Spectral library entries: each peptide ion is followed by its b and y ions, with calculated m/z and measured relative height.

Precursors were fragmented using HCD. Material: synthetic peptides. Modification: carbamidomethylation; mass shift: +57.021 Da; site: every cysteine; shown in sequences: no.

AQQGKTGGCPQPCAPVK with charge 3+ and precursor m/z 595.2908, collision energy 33
147.11, 7 y1; 200.10, 28 b2; 246.18, 2 y2; 328.16, 4 b3; 336.18, 7 b7++; 343.23, 25 y3; 414.27, 10 y4; 448.74, 9 y8++; 574.30, 5 y5; 614.33, 1 b6;
671.35, 100 b7; 700.34, 3 y13++; 728.37, 2 b8; 728.86, 10 y14++; 792.88, 6 y15++; 799.41, 2 y7; 888.40, 10 b9; 896.47, 26 y8; 1056.50, 1 y9; 1113.51, 3 b11;
1170.54, 5 y11; 1271.59, 5 y12

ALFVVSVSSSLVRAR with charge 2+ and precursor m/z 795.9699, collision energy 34
175.12, 39 y1; 185.13, 37 b2; 246.16, 10 y2; 332.20, 100 b3; 402.26, 2 y3; 431.27, 41 b4; 438.26, 4 y8++; 487.79, 6 y9++; 501.33, 2 y4; 530.33, 8 b5;
531.31, 9 y10++; 580.84, 17 y11++; 614.41, 2 y5; 617.37, 3 b6; 630.38, 20 y12++; 701.44, 5 y6; 703.91, 39 y13++; 760.45, 6 y14++; 788.47, 11 y7; 875.51, 25 y8;
974.57, 13 y9; 1061.61, 38 y10; 1160.67, 29 y11; 1259.74, 9 y12; 1345.78, 4 b13; 1406.81, 5 y13; 1416.82, 4 b14

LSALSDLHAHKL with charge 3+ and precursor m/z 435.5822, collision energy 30
201.12, 49 b2; 260.20, 37 y2; 272.16, 21 b3; 303.18, 7 y5++; 359.72, 22 y6++; 397.26, 24 y3; 417.24, 8 y7++; 460.75, 61 y8++; 468.29, 27 y4; 517.29, 91 y9++;
552.81, 64 y10++; 587.32, 30 b11++; 596.33, 100 y11++; 605.35, 31 y5; 718.44, 23 y6; 833.46, 23 y7; 920.49, 87 y8; 1033.58, 14 y9

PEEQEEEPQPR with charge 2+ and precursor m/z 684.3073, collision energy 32
175.12, 5 y1; 227.10, 81 b2; 272.17, 31 y2; 356.15, 54 b3; 484.20, 25 b4; 497.28, 100 y4; 613.25, 12 b5; 626.33, 34 y5; 755.37, 50 y6; 871.33, 10 b7;
884.41, 62 y7; 1012.47, 43 y8; 1141.51, 95 y9; 1270.55, 37 y10

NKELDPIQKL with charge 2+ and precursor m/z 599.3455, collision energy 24
243.15, 25 b2; 260.20, 25 y2; 372.19, 25 b3; 485.27, 12 b4; 598.39, 100 y5; 600.30, 88 b5; 713.42, 25 y6; 810.44, 25 b7; 826.50, 25 y7; 938.49, 38 b8;
955.55, 62 y8

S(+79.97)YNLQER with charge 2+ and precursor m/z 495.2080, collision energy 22
175.12, 8 y1; 304.16, 17 y2; 330.18, 7 y5++; 331.07, 9 b2; 411.71, 2 y6++; 432.22, 48 y3; 445.11, 11 b3; 545.30, 100 y4; 558.20, 4 b4; 659.35, 68 y5;
822.41, 8 y6

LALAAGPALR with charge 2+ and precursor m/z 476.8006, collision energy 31
175.12, 7 y1; 185.13, 69 b2; 257.16, 2 y5++; 288.20, 2 y2; 292.68, 2 y6++; 298.21, 21 b3; 328.20, 1 y7++; 369.25, 5 b4; 384.74, 2 y8++; 440.29, 1 b5;
456.29, 18 y4; 513.31, 63 y5; 584.35, 100 y6; 655.39, 98 y7; 768.47, 49 y8; 839.51, 15 y9

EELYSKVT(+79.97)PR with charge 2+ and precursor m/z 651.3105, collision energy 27
175.12, 23 y1; 259.09, 23 b2; 272.17, 100 y2; 372.18, 13 b3; 384.19, 3 y6++; 453.19, 4 y3; 465.73, 7 y7++; 522.27, 14 y8++; 552.25, 7 y4; 586.79, 4 y9++;
680.35, 7 y5; 767.38, 18 y6; 849.44, 5 b7; 930.44, 11 y7; 1043.53, 5 y8

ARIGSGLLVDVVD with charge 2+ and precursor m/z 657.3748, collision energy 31
134.04, 1 y1; 228.15, 3 b2; 233.11, 48 y2; 332.18, 2 y3; 341.23, 1 b3; 384.74, 26 b8++; 398.25, 1 b4; 434.27, 22 b9++; 447.21, 2 y4; 485.28, 4 b5;
491.79, 62 b10++; 541.32, 10 b11++; 542.30, 2 b6; 655.39, 34 b7; 768.47, 42 b8; 867.54, 23 b9; 982.57, 100 b10; 1081.64, 49 b11

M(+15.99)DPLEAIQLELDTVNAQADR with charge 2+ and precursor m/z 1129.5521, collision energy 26
175.12, 13 y1; 263.07, 12 b2; 290.15, 10 y2; 360.12, 10 b3; 361.18, 21 y3; 473.21, 29 b4; 489.24, 19 y4; 560.28, 16 y5; 602.25, 55 b5; 673.29, 86 b6;
674.32, 67 y6; 773.39, 15 y7; 786.37, 81 b7; 874.44, 39 y8; 914.43, 36 b8; 989.46, 64 y9; 998.52, 50 y18++; 1027.51, 40 b9; 1102.55, 62 y10; 1156.56, 25 b10;
1231.59, 93 y11; 1269.64, 11 b11; 1344.68, 70 y12; 1384.67, 7 b12; 1472.73, 100 y13; 1485.71, 3 b13; 1584.78, 3 b14; 1585.82, 47 y14; 1656.86, 43 y15; 1769.86, 2 b16;
1785.90, 15 y16; 1897.92, 2 b17; 1898.98, 3 y17; 1996.03, 1 y18

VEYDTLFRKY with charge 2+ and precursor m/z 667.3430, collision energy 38
182.08, 4 y1; 229.12, 62 b2; 310.18, 12 y2; 363.72, 2 y5++; 392.18, 1 b3; 414.24, 7 y6++; 466.28, 15 y3; 471.76, 6 y7++; 507.21, 1 b4; 553.29, 6 y8++;
613.35, 49 y4; 617.81, 3 y9++; 726.43, 38 y5; 827.48, 100 y6; 942.50, 77 y7; 1105.57, 85 y8; 1234.61, 27 y9

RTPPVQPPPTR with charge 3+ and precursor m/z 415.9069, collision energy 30
175.12, 18 y1; 178.11, 11 b3++; 226.63, 17 b4++; 235.64, 10 y4++; 258.16, 11 b2; 276.17, 3 y2; 284.17, 14 y5++; 355.21, 19 b3; 373.22, 14 y3; 452.26, 3 b4;
470.27, 30 y4; 485.78, 37 b9++; 536.30, 7 b10++; 551.33, 54 b5; 567.32, 100 y5; 679.39, 16 b6; 695.38, 3 y6; 970.55, 3 b9

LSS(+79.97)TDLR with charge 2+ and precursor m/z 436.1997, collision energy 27
175.12, 52 y1; 201.12, 43 b2; 288.20, 100 y2; 368.12, 4 b3; 379.66, 6 y6++; 403.23, 21 y3; 504.28, 28 y4; 584.20, 5 b5; 671.28, 43 y5; 758.31, 35 y6